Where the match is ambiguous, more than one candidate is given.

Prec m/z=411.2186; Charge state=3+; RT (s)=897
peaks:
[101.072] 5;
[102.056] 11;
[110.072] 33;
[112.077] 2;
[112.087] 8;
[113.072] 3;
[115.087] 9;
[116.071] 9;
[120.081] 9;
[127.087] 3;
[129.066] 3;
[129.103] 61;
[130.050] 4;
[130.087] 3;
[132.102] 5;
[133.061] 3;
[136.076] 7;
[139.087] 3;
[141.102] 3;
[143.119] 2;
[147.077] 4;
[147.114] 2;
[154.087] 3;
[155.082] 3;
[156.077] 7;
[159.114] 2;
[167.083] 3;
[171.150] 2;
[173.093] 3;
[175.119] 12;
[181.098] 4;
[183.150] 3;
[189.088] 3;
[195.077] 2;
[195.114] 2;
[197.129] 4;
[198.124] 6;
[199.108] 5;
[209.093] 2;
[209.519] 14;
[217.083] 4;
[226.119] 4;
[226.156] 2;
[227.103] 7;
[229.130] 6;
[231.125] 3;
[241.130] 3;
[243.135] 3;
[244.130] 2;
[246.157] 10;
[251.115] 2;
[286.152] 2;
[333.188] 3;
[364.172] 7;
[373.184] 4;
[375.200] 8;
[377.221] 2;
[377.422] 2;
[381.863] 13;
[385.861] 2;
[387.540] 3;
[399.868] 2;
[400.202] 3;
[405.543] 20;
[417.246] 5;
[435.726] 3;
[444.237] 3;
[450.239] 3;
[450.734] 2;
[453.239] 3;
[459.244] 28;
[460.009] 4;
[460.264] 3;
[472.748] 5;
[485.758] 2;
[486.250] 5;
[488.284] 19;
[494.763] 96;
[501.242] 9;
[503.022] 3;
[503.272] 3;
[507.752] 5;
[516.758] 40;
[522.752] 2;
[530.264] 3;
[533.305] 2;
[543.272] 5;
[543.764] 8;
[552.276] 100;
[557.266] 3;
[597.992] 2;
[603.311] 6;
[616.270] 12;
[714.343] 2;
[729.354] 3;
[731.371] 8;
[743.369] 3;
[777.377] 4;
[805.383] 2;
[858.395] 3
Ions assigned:
m/z 101.072: immonium Q
m/z 102.056: immonium E
m/z 112.087: immonium R-NH3
m/z 173.093: b3(2+)
m/z 189.088: int(DT-CO)
m/z 217.083: int(DT)
m/z 226.119: b2-H2O
m/z 227.103: b2-NH3
m/z 229.130: y2-NH3
m/z 243.135: int(LE)
m/z 244.130: b2
m/z 246.157: y2
m/z 286.152: int(ER)
m/z 364.172: b6-NH3(2+)
m/z 373.184: int(DTR)
m/z 375.200: y3
m/z 405.543: precursor-NH3(3+)
m/z 435.726: y7-NH3(2+)
m/z 444.237: y7(2+)
m/z 485.758: y8-H2O(2+)
m/z 486.250: y8-NH3(2+)
m/z 488.284: y4
m/z 494.763: y8(2+)
m/z 501.242: int(DTRQ)
m/z 543.272: y9-H2O(2+)
m/z 543.764: y9-NH3(2+)
m/z 552.276: y9(2+)
m/z 603.311: y5
m/z 714.343: y6-NH3
m/z 731.371: y6
Top candidate: KDTRQDLERA (very high)
PTMs: none
Molecular formula: C49H86N18O19
Intensity explained: 47%
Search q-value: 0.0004

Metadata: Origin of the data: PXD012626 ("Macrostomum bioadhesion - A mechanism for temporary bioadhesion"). The sample material stems from Macrostomum lignano. Conditions of this sample: strain: DV1; material: tail tissue; extract: deglycosylated. Protein digestion was performed with Lys-N. The instrument in this experiment was Q Exactive; ions were fragmented by HCD.